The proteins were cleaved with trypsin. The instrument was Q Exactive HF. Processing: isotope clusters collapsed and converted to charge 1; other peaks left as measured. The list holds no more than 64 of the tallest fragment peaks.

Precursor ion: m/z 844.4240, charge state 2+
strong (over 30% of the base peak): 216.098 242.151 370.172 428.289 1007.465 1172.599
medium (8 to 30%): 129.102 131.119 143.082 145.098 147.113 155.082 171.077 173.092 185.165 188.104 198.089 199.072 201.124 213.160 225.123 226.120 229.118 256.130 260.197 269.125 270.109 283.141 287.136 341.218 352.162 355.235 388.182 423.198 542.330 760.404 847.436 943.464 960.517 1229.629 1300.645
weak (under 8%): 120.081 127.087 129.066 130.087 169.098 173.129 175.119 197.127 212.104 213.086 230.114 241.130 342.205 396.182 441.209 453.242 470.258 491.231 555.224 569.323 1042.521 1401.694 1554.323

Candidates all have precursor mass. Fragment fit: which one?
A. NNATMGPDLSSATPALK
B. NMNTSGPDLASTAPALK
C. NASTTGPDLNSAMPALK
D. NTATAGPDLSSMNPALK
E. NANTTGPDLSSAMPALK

D.

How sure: strong
Assignments: y1 (147.113), y2 (260.197), y4 (428.289), y5 (542.330), y7 (760.404), y8 (847.436), y9 (960.517), y11 (1172.599), y12 (1229.629), y13 (1300.645), y14 (1401.694), b2 (216.098), b3 (287.136), b4 (388.182), y1-H2O (129.102), y1-NH3 (130.087), b2-H2O (198.089), b2-NH3 (199.072), b3-H2O (269.125), b3-NH3 (270.109), b4-H2O (370.172), b5-H2O (441.209), a2 (188.104), internal GP-CO (127.087), internal AG (129.066), internal TA-CO (145.098), internal GP (155.082), internal PA (169.098), internal TA (173.092), internal LS-CO (173.129), internal LS (201.124), internal NP (212.104), internal PD (213.086), internal AGP (226.120), internal DL (229.118), internal TAG (230.114), internal NPA (283.141)